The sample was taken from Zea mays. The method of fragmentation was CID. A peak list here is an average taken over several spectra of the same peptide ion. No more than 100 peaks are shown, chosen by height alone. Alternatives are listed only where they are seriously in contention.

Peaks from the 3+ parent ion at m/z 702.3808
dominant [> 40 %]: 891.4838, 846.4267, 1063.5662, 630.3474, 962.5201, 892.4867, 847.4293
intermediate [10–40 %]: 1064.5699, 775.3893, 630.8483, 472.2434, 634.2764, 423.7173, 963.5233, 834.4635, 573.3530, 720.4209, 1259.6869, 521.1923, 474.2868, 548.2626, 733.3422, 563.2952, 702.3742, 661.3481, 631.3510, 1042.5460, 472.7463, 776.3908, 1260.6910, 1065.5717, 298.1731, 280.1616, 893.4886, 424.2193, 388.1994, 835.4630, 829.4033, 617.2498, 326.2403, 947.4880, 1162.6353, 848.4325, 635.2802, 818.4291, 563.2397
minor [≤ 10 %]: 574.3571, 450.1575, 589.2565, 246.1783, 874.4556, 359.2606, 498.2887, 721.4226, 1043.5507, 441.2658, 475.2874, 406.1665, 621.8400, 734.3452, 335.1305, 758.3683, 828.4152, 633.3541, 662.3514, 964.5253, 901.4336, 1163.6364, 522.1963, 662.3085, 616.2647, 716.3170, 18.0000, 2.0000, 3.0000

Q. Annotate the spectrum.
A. y2 at 246.1783 | int. PVT-H2O at 280.1616 | int. PVT at 298.1731 | b3 at 326.2403 | int. GYN at 335.1305 | y3 at 359.2606 | int. GYNA at 406.1665 | b4 at 441.2658 | int. DGYN at 450.1575 | y4 at 474.2868 | y4 isotope at 475.2874 | b5 at 498.2887 | y5 at 573.3530 | y5 isotope at 574.3571 | y12++ at 630.3474 | y12++ isotope at 630.8483 | y12++ 2nd isotope at 631.3510 | a6 at 633.3541 | b6 at 661.3481 | b6 isotope at 662.3514 | precursor+++ at 702.3742 | y6 at 720.4209 | y6 isotope at 721.4226 | b7-NH3 at 758.3683 | b7 at 775.3893 | b7 isotope at 776.3908 | a8 at 818.4291 | b8-H2O at 828.4152 | b8-NH3 at 829.4033 | y7 at 834.4635 | y7 isotope at 835.4630 | b8 at 846.4267 | b8 isotope at 847.4293 | b8 2nd isotope at 848.4325 | y8-NH3 at 874.4556 | y8 at 891.4838 | y8 isotope at 892.4867 | y8 2nd isotope at 893.4886 | y9 at 962.5201 | y9 isotope at 963.5233 | y9 2nd isotope at 964.5253 | b10 at 1042.5460 | b10 isotope at 1043.5507 | y10 at 1063.5662 | y10 isotope at 1064.5699 | y10 2nd isotope at 1065.5717 | y11 at 1162.6353 | y11 isotope at 1163.6364 | y12 at 1259.6869 | y12 isotope at 1260.6910

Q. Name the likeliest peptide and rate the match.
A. IVLDGYNAPVTAGNFVDLVK (0.99)

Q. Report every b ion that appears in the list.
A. b3, b4, b5, b6, b7, b8 and b10.

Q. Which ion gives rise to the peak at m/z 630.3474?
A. For m/z 630.3474, the assignment is y12++: the last 12 residues (PVTAGNFVDLVK), charge 2+.

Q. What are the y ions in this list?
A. y2, y3, y4, y5, y6, y7, y8, y9, y10, y11 and y12.